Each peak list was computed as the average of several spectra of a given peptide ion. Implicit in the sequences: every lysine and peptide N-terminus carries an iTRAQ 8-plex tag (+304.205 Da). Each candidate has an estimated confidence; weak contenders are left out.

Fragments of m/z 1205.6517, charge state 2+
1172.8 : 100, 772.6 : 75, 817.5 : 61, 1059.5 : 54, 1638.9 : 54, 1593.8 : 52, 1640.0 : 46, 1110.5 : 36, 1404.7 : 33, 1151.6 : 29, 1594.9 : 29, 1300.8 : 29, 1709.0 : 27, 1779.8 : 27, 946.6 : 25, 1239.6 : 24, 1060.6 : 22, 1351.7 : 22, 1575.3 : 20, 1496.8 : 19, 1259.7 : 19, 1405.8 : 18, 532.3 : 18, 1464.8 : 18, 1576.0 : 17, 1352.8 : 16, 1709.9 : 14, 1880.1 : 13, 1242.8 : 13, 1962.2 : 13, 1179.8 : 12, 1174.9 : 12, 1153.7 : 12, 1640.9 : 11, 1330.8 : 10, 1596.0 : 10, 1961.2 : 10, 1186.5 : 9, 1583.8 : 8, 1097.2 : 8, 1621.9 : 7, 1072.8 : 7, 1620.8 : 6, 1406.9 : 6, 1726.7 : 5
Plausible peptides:
1. QVVADELLSYTDSFSK | 0.99
Modified residues: only the fixed ones
Calculated mass: 2409.2889 Da
Protein: Glutathione S-transferase L2, chloroplastic (GSTL2, Q9M2W2)
Residues whose order the peaks leave open: Q1-V2, Y10-D12, S13-K16
Ions assigned:
1172.8 : 100 (b8), 772.6 : 75 (y4), 817.5 : 61 (b5), 1059.5 : 54 (b7), 1638.9 : 54 (b12), 1593.8 : 52 (y11), 1640.0 : 46 (b12 isotope), 1110.5 : 36 (unknown), 1404.7 : 33 (b10-H2O), 1151.6 : 29 (y7), 1594.9 : 29 (y11 isotope), 1300.8 : 29 (unknown), 1709.0 : 27 (y12), 1779.8 : 27 (y13), 946.6 : 25 (b6), 1239.6 : 24 (unknown), 1060.6 : 22 (b7 isotope), 1351.7 : 22 (y9), 1575.3 : 20 (unknown), 1496.8 : 19 (unknown), 1259.7 : 19 (b9), 1405.8 : 18 (unknown), 532.3 : 18 (b2), 1464.8 : 18 (y10), 1576.0 : 17 (unknown), 1352.8 : 16 (y9 isotope), 1709.9 : 14 (y12 isotope), 1880.1 : 13 (unknown), 1242.8 : 13 (b9-NH3), 1962.2 : 13 (unknown), 1179.8 : 12 (unknown), 1174.9 : 12 (unknown), 1153.7 : 12 (unknown), 1640.9 : 11 (unknown), 1330.8 : 10 (unknown), 1596.0 : 10 (unknown), 1961.2 : 10 (unknown), 1186.5 : 9 (unknown), 1583.8 : 8 (unknown), 1097.2 : 8 (unknown), 1621.9 : 7 (b12-NH3), 1072.8 : 7 (unknown), 1620.8 : 6 (b12-H2O), 1406.9 : 6 (unknown), 1726.7 : 5 (unknown)

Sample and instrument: Source species: Arabidopsis thaliana. Fragmentation was carried out by CID. Low-resolution MS/MS; allow 0.5 m/z on fragment masses.